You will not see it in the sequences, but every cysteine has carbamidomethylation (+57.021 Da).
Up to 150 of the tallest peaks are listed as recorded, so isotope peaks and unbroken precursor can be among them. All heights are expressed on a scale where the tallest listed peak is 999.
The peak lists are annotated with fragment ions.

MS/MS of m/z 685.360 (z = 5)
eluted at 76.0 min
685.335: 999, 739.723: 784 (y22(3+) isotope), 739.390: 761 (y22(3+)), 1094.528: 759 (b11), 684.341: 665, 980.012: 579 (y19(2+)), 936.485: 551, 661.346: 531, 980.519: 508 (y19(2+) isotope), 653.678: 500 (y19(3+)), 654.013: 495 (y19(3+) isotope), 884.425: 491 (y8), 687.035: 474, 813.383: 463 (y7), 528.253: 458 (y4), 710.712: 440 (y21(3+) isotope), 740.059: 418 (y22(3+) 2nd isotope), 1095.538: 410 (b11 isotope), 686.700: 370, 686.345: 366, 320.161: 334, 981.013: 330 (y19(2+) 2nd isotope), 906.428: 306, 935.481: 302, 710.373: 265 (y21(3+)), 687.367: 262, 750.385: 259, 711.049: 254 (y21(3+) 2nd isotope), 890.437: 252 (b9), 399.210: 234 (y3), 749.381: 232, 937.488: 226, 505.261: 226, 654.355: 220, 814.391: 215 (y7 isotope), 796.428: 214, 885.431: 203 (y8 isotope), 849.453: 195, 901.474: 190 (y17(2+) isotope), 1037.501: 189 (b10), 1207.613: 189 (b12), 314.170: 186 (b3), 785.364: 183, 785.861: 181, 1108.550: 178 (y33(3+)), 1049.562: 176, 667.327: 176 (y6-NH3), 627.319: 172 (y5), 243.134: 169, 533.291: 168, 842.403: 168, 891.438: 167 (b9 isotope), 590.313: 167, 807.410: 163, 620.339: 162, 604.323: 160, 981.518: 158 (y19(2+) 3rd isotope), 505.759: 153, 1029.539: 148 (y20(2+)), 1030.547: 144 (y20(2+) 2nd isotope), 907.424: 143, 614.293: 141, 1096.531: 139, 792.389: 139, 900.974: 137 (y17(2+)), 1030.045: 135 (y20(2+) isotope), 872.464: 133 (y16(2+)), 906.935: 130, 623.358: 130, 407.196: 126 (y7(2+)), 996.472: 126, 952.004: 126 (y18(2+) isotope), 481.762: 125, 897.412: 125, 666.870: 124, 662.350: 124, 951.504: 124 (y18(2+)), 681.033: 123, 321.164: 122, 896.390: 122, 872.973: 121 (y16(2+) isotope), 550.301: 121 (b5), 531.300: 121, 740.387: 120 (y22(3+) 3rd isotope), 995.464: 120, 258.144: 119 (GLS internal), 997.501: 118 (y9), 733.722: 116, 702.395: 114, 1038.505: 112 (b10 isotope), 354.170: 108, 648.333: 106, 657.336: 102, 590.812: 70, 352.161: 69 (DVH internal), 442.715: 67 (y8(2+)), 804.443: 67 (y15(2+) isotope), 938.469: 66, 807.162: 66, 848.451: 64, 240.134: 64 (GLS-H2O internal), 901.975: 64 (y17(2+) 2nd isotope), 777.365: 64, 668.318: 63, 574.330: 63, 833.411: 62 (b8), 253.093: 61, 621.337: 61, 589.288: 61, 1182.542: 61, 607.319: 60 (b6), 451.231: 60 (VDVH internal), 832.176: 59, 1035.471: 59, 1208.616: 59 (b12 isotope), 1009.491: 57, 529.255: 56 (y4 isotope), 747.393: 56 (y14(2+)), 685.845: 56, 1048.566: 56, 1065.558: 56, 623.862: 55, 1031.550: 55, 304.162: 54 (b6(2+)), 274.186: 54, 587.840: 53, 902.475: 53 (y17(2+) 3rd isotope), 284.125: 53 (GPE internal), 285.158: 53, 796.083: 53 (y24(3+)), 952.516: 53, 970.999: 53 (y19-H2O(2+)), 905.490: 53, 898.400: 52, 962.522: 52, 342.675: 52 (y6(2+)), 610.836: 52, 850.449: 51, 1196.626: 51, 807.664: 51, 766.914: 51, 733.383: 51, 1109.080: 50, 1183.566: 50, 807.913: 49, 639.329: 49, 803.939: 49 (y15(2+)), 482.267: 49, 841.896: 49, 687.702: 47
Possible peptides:
1) VVDVHGPEGFGLSAVGTGHLRPATALAEGVESHR (99%)
Mods: none
Calculated mass: 3421.7491 Da
Matched intensity: 50%
Bond coverage: 24 of 33
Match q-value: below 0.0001
Protein: Linocin_M18 bacteriocin protein (Pden_4015, A1B987)
Neutral mass: 3421.764 Da
Further peaks fit a co-eluting peptide: TAFLSVESSLTGR/2 at m/z 684.36, with 320.161: b3, 620.339: y6, 749.381: y7, 848.451: y8, 935.481: y9, 1048.566: y10

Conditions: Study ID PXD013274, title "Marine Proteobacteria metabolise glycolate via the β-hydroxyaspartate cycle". Derived from Paracoccus denitrificans PD1222. The study asks how marine Proteobacteria assimilate glyoxylate derived from glycolate, and proposes the β-hydroxyaspartate cycle. The proteome of Paracoccus denitrificans grown on glycolate was compared with growth on succinate, with four replicate cultures per carbon source. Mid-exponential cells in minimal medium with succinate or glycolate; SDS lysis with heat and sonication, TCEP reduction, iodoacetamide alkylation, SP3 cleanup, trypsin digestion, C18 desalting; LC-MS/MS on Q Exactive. Recorded for this sample: strain: PD1222; material: cells; time: mid-exponential phase; extract: SDS lysate, tryptic peptides (SP3). enzyme=trypsin. The spectra were recorded on Q Exactive.